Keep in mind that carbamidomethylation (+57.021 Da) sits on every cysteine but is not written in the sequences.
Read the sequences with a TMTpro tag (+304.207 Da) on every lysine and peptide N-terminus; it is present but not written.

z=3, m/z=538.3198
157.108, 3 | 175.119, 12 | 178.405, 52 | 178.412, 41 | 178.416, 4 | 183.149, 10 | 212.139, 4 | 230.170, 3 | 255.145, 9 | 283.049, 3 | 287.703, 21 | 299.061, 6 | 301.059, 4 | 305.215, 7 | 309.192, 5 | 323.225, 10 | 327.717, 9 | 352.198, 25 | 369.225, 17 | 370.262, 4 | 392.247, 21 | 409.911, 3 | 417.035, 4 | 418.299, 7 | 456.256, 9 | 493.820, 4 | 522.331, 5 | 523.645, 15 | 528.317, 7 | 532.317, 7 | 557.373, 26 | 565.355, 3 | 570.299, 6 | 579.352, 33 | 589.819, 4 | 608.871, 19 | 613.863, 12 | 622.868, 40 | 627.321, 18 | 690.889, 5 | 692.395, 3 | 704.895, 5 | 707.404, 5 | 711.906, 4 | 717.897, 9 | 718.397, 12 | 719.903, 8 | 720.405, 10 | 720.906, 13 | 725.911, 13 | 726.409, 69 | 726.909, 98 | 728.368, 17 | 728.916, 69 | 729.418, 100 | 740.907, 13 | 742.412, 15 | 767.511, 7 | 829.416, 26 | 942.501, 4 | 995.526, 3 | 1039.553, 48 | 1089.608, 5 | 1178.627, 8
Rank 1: IRPITTGNSPPR [secure, 99%]
Modifications: only the fixed ones; Theoretical neutral mass: 1611.9381 Da; Error: -0.3 ppm; Matched intensity: 36%; Cleavages seen: 10 of 11; Protein: Replication protein A 70 kDa DNA-binding subunit (RPA1, P27694); Protein positions: 30-41; Organism: Homo sapiens; Observed mass: 1611.938 Da; Order not fixed by the main ion series: none
Ion assignments:
157.108, 3 <y_1-H2O> | 175.119, 12 <y_1> | 178.405, 52 <?> | 178.412, 41 <?> | 178.416, 4 <?> | 183.149, 10 <?> | 212.139, 4 <?> | 230.170, 3 <?> | 255.145, 9 <y_2-NH3> | 283.049, 3 <?> | 287.703, 21 <b_2^2> | 299.061, 6 <?> | 301.059, 4 <?> | 305.215, 7 <cleaved tag> | 309.192, 5 <?> | 323.225, 10 <?> | 327.717, 9 <b_3-NH3^2> | 352.198, 25 <y_3-NH3> | 369.225, 17 <y_3> | 370.262, 4 <?> | 392.247, 21 <?> | 409.911, 3 <?> | 417.035, 4 <?> | 418.299, 7 <b_1> | 456.256, 9 <y_4> | 493.820, 4 <b_6^2> | 522.331, 5 <b_7^2> | 523.645, 15 <?> | 528.317, 7 <?> | 532.317, 7 <parent-H2O^3> | 557.373, 26 <b_2-NH3> | 565.355, 3 <?> | 570.299, 6 <y_5> | 579.352, 33 <b_8^2> | 589.819, 4 <y_11-NH3^2> | 608.871, 19 <?> | 613.863, 12 <b_9-H2O^2> | 622.868, 40 <b_9^2> | 627.321, 18 <y_6> | 690.889, 5 <?> | 692.395, 3 <?> | 704.895, 5 <?> | 707.404, 5 <?> | 711.906, 4 <?> | 717.897, 9 <?> | 718.397, 12 <?> | 719.903, 8 <?> | 720.405, 10 <?> | 720.906, 13 <?> | 725.911, 13 <?> | 726.409, 69 <?> | 726.909, 98 <?> | 728.368, 17 <y_7> | 728.916, 69 <?> | 729.418, 100 <?> | 740.907, 13 <?> | 742.412, 15 <?> | 767.511, 7 <b_4-NH3> | 829.416, 26 <y_8> | 942.501, 4 <y_9> | 995.526, 3 <?> | 1039.553, 48 <y_10> | 1089.608, 5 <?> | 1178.627, 8 <y_11-NH3>

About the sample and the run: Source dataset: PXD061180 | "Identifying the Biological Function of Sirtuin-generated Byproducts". The sample derives from Homo sapiens. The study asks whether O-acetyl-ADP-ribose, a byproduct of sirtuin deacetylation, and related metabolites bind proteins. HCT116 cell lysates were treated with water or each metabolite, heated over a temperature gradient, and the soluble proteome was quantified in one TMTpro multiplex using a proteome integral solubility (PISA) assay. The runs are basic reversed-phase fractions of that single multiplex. Sample details: strain: HCT116; material: cell lysate; extract: soluble fraction after 48-58 °C heat gradient; multiplexed treatments: water control, O-acetyl-ADP-ribose, ADP-ribose, nicotinamide, NAD, AMP (1 mM each). Digestion was done with trypsin. MS instrument: Orbitrap Fusion Lumos | fragmentation: HCD.